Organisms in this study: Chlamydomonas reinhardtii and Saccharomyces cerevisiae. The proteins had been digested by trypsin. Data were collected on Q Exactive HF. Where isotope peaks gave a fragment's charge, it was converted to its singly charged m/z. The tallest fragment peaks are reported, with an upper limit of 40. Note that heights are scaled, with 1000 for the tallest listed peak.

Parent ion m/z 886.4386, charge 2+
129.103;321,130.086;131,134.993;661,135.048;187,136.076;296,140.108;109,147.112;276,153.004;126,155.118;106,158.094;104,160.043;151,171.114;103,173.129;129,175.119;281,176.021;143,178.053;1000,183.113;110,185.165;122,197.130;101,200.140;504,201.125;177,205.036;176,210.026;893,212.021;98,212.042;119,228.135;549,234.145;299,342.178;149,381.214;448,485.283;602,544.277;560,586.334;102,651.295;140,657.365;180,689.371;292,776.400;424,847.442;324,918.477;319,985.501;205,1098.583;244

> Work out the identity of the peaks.
147.112 [y1] | 234.145 [y2] | 381.214 [y3] | 544.277 [y4] | 657.365 [y5] | 985.501 [y8] | 1098.583 [y9] | 228.135 [b2] | 342.178 [b3] | 129.103 [y1-H2O] | 130.086 [y1-NH3] | 200.140 [a2] | 136.076 [immonium Y]

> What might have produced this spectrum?
NLNANM[Oxidation]LNDVLYFSK
Posterior probability: 99%
Other possibilities: none in contention

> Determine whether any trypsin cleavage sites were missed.
The peptide contains none.

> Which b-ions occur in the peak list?
b2 and b3.